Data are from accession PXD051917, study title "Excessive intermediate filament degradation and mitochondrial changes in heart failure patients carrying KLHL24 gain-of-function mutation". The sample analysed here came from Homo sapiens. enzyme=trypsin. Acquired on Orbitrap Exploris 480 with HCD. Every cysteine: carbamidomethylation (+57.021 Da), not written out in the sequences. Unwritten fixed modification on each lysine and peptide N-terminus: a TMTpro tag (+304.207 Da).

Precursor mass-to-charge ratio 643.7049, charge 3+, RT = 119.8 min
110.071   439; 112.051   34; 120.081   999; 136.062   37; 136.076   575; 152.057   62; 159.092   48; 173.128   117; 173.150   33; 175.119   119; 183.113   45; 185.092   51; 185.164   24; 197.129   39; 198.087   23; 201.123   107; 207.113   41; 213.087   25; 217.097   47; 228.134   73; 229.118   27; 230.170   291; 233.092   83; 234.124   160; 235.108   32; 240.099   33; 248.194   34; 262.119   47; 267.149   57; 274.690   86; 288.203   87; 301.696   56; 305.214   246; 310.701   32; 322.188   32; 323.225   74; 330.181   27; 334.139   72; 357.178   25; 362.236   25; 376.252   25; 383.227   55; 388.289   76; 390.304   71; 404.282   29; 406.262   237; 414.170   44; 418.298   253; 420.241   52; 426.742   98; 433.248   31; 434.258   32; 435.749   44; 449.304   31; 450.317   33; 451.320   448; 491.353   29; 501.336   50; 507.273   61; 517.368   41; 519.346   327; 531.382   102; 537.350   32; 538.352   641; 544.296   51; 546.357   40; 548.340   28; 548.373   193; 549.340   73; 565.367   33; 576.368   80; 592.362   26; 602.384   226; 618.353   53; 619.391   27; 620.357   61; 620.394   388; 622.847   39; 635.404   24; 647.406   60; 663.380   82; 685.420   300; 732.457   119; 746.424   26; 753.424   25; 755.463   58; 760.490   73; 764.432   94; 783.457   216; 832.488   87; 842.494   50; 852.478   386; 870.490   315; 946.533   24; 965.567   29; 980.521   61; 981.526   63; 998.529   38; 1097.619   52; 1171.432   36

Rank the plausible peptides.
- TITYSINFFSK: very high

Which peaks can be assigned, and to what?
451.320 -> y1 +K; 538.352 -> y2 +S; 685.420 -> y3 +F; 832.488 -> y4 +F; 946.533 -> y5 +N; 406.262 -> b1 +T; 519.346 -> b2 +I; 620.394 -> b3 +T; 783.457 -> b4 +Y; 870.490 -> b5 +S; 1097.619 -> b7 +IN; 753.424 -> y10-H2O(2+); 501.336 -> b2-H2O; 602.384 -> b3-H2O; 852.478 -> b5-H2O; 965.567 -> b6-H2O; 491.353 -> a2; 755.463 -> a4; 842.494 -> a5; 173.128 -> int SI-CO; 183.113 -> int SI-H2O; 201.123 -> int SI; 207.113 -> int FS-CO; 217.097 -> int FS-H2O; 228.134 -> int IN; 234.124 -> int NF-CO; 235.108 -> int FS; 262.119 -> int NF; 120.081 -> imm(F); 136.076 -> imm(Y); 305.214 -> whole tag

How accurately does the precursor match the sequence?
The m/z calculates to 643.7041, so the error is +1.3 ppm.